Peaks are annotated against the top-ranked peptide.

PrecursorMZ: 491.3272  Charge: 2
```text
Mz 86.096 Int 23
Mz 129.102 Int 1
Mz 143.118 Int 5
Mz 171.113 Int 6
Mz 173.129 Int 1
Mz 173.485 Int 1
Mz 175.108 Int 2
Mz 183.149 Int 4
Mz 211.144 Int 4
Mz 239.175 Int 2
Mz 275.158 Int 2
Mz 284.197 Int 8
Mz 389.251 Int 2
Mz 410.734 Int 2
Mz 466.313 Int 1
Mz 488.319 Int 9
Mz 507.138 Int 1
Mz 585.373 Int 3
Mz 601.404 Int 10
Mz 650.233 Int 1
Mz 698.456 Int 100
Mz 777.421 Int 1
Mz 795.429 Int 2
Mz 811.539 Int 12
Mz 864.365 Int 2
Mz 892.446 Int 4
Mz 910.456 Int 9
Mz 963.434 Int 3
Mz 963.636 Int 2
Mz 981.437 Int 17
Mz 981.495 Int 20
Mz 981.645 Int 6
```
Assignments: 389.25 y3 +RTL | 488.32 y4 +V | 601.40 y5 +L | 698.46 y6 +P | 811.54 y7 +L | 171.11 b2 +GL | 284.20 b3 +L | 143.12 a2 | 981.65 prec | 183.15 internal-LP-CO | 211.14 internal-LP | 466.31 internal-PLVR | 86.10 Imm-L/I
Top hit: GLLPLVRTL (0.80); alternatively GLILPVRTL (0.15)
Measured neutral mass: 980.640 Da

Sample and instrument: The sample is from Homo sapiens. Conditions of this sample: run type: fraction series; strain: SK-N-MC expressing HLA-A*02:01; material: cells; health: Ewing sarcoma; treatment: untreated; extract: HLA class I peptides (bb7.2 immunoprecipitation); fraction: 7. Enzyme field: none; sample not digested. Data were collected on Orbitrap Fusion.